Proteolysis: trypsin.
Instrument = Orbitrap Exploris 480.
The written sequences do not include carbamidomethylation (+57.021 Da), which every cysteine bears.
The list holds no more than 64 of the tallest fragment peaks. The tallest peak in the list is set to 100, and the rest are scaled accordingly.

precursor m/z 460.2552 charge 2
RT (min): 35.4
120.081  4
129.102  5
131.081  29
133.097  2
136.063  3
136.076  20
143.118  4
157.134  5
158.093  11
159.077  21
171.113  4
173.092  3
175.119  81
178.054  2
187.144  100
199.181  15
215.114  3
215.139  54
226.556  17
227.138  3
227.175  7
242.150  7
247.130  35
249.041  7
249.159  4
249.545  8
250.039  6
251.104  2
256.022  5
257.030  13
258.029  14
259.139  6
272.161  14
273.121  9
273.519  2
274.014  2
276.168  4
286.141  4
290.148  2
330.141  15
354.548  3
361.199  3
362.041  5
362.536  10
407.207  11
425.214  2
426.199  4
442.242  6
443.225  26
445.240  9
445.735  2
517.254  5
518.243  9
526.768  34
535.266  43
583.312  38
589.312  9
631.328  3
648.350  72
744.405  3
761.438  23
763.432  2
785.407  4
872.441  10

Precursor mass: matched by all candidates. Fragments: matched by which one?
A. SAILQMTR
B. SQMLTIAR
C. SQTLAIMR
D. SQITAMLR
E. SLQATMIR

A: SAILQMTR.

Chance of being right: 0.99
Marked peaks: 175.119 y1 +R; 276.168 y2 +T; 407.207 y3 +M; 535.266 y4 +Q; 648.350 y5 +L; 761.438 y6 +I; 159.077 b2 +SA; 272.161 b3 +I; 158.093 y1-NH3; 259.139 y2-NH3; 517.254 y4-H2O; 518.243 y4-NH3; 631.328 y5-NH3; 744.405 y6-NH3; 131.081 a2